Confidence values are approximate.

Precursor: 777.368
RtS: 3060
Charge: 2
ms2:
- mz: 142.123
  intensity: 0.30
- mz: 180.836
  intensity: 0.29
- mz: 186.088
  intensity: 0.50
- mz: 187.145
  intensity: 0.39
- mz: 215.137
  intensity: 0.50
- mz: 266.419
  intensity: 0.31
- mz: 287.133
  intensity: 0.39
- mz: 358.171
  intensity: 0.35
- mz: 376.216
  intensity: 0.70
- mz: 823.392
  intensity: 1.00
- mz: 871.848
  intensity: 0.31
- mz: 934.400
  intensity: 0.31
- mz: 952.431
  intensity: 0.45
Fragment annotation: y9 = 823.392 | y4 = 376.216 | b2 = 215.137 | internal GQ = 186.088 | y10 = 952.431 | a2 = 187.145 | internal TGQ = 287.133 | internal TGQA = 358.171
What it could be:
1. ITGQAMEGGGFEAASK: probable, 90%
Formula: C65H104N18O24S
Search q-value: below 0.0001
Source protein: NADP-dependent glyceraldehyde-3-phosphate dehydrogenase (gapN, A0A0H2ZNN4)
Position in protein: 117-132
Measured neutral mass: 1552.721 Da

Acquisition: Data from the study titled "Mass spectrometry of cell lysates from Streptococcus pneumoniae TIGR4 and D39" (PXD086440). Organisms in this study: Streptococcus pneumoniae TIGR4 and Streptococcus pneumoniae D39. Experimental condition: strain: D39; genotype: wild type; material: cell lysate; extract: size-exclusion fractions 4-5, >10 kDa, SDS-PAGE band. The sample was digested using trypsin. These spectra were measured on Q Exactive HF.